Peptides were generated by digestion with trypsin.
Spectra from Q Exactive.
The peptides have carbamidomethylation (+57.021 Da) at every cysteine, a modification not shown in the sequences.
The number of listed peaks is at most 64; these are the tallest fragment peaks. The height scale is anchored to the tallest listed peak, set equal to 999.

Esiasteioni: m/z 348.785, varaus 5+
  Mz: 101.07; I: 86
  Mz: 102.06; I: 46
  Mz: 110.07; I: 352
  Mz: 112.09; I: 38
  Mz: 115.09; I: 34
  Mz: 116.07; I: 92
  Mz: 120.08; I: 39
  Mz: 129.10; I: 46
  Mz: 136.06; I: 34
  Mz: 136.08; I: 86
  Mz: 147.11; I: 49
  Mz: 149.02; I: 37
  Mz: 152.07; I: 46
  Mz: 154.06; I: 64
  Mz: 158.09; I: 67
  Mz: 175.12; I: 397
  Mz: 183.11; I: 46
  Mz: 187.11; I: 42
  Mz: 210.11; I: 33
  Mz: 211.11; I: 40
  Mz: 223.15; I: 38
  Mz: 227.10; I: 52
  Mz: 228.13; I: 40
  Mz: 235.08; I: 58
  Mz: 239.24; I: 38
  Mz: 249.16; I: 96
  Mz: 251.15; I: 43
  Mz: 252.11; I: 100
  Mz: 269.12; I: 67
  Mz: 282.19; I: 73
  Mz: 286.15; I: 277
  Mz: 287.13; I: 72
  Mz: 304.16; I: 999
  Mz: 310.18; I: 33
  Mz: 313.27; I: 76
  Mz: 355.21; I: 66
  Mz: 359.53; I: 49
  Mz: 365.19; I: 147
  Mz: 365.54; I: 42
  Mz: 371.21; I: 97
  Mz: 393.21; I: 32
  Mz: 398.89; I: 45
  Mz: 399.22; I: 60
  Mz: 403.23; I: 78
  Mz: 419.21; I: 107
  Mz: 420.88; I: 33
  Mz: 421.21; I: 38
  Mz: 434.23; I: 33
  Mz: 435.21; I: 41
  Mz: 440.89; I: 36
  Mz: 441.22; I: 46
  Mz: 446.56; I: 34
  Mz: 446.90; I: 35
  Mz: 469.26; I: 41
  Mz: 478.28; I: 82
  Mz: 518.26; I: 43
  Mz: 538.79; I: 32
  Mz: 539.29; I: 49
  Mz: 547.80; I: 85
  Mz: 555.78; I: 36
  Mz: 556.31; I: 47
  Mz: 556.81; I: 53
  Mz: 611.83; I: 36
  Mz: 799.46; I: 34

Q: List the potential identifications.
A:
1) LNHLLAHHTGQDVER: 0.99

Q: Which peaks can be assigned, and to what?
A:
  304.16 y2
  175.12 y1
  110.07 immonium H
  286.15 y2-H2O
  365.19 b3
  252.11 internal NH
  101.07 immonium Q
  547.80 b10++
  478.28 b4
  403.23 y3
  287.13 y2-NH3
  158.09 y1-NH3
  539.29 b10-NH3++
  102.06 immonium E
  251.15 internal HL
  518.26 y4
  365.54 b10+++
  211.11 b2-NH3
  228.13 b2
  223.15 internal HL-CO
  112.09 immonium R-NH3
  611.83 b11++
  446.90 b12+++ isotope
  799.46 b7
  446.56 b12+++
  538.79 b10-H2O++

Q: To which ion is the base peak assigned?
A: You are looking at y2 at m/z 304.16, which corresponds to the last 2 residues (ER), charge 1+.